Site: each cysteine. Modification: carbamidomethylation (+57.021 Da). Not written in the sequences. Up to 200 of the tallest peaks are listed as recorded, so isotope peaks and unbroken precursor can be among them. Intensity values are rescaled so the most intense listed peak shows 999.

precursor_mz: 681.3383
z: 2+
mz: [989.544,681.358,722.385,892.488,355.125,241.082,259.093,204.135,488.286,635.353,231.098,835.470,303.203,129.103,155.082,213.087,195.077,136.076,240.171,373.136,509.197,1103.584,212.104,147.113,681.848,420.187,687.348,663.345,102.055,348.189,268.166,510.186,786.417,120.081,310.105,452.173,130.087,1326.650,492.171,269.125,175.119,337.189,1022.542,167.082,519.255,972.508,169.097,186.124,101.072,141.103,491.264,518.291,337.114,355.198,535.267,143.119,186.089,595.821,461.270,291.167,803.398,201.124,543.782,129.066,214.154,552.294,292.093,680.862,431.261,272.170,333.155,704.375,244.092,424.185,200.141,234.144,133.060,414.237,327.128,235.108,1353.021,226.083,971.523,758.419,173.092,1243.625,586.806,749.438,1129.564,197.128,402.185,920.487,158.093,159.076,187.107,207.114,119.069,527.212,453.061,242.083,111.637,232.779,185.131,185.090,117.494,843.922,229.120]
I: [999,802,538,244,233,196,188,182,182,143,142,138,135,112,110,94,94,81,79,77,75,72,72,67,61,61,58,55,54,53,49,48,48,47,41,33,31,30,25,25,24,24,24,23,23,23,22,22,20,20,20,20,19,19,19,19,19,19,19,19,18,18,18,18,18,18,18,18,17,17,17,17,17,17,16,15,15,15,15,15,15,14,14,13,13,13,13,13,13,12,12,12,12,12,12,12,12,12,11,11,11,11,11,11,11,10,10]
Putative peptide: EENPGISFGQVGK, probability 99%
PTMs: none
Elemental formula: C59H92N16O21
Precursor mass error: -0.2 ppm
Intensity explained: 66%
Bond coverage: 11 of 12
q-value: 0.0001
Taxon: Verticillium dahliae
Fragment ions: 101.07 [imm. Q], 102.06 [a1+], 120.08 [imm. F], 129.10 [y1-H2O+], 130.09 [y1-NH3+], 147.11 [y1+], 155.08 [internal PG], 158.09 [internal GQ-CO], 186.09 [internal GQ], 186.12 [y2-H2O+], 187.11 [y2-NH3+], 201.12 [internal IS], 204.14 [y2+], 207.11 [internal SF-CO], 212.10 [internal NP], 226.08 [internal EN-H2O], 231.10 [a2+], 235.11 [internal SF], 241.08 [b2-H2O+], 244.09 [internal EN], 259.09 [b2+], 268.17 [internal PGI], 269.13 [internal NPG], 303.20 [y3+], 333.16 [internal FGQ], 355.13 [b3-H2O+], 355.20 [internal PGIS], 373.14 [b3+], 414.24 [y4-NH3+], 420.19 [internal SFGQ], 431.26 [y4+], 488.29 [y5+], 509.20 [b5-H2O+], 510.19 [b5-NH3+], 527.21 [b5+], 543.78 [y11-NH3++], 552.29 [y11++], 635.35 [y6+], 704.38 [y7-H2O+], 722.39 [y7+], 835.47 [y8+], 892.49 [y9+], 971.52 [y10-H2O+], 972.51 [y10-NH3+], 989.54 [y10+], 1103.58 [y11+]

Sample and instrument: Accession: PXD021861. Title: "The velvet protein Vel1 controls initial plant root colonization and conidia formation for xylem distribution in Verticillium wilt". This one is from Verticillium dahliae JR2. Conditions of this sample: strain: JR2; material: mycelium; medium: potato dextrose medium; time: 72 h growth; extract: GFP-Trap affinity pull-down. The enzyme used for digestion was trypsin. Instrument | Q Exactive HF. Fragment m/z values are singly charged equivalents where a charge could be assigned, and as recorded otherwise.